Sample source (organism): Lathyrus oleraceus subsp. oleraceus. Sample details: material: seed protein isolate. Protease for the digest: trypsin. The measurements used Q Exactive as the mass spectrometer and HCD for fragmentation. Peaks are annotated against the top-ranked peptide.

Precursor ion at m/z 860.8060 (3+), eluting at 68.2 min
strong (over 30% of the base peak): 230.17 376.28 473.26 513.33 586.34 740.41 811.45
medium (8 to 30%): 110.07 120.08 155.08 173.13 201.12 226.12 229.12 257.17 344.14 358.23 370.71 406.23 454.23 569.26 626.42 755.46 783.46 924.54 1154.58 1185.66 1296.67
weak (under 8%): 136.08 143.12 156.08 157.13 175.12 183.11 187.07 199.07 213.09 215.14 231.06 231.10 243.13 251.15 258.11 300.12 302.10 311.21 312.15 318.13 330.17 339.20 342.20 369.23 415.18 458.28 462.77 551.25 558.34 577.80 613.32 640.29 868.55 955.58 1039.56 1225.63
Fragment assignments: imm. H = 110.07, internal PG = 155.08, internal VT-CO = 173.13, internal VT-H2O = 183.11, internal DA = 187.07, internal VT = 201.12, internal TE-H2O = 213.09, internal LE-CO = 215.14, internal PGA = 226.12, internal DL = 229.12, intact tag = 230.17, internal DD = 231.06, internal TE = 231.10, internal LE = 243.13, internal LH = 251.15, y2(2+) = 257.17, internal DAA = 258.11, internal TES-H2O = 300.12, internal DDA = 302.10, internal VTE-H2O = 312.15, internal TES = 318.13, internal VTE = 330.17, internal LPGA = 339.20, internal LDD = 344.14, b1 = 358.23, y4-H2O(2+) = 369.23, y1 = 376.28, internal ALDD = 415.18, internal PGALD = 454.23, b2 = 473.26, y2 = 513.33, a3 = 558.34, internal PGALDD = 569.26, b3 = 586.34, y3 = 626.42, b5 = 740.41, y4 = 755.46, a6 = 783.46, b6 = 811.45, y5 = 868.55, b7 = 924.54, y6 = 955.58, b8 = 1039.56, b9 = 1154.58, y8 = 1185.66, b10 = 1225.63, b11 = 1296.67
Peptide: [+229.1629]-QDLPGALDDAAVTESLELHK[+229.1629]
Match confidence: 0.99
Elemental formula: C107[13C]8H188N26[15N]2O38
Precursor error: +4.4 ppm
Share of listed intensity explained: 89%
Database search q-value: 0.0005
Source protein: Arf GTPase arf1 (KIW84_040384, A0A9D4X564)
Position in protein: 128-147
Taxon: Pisum sativum
Precursor neutral mass: 2579.396 Da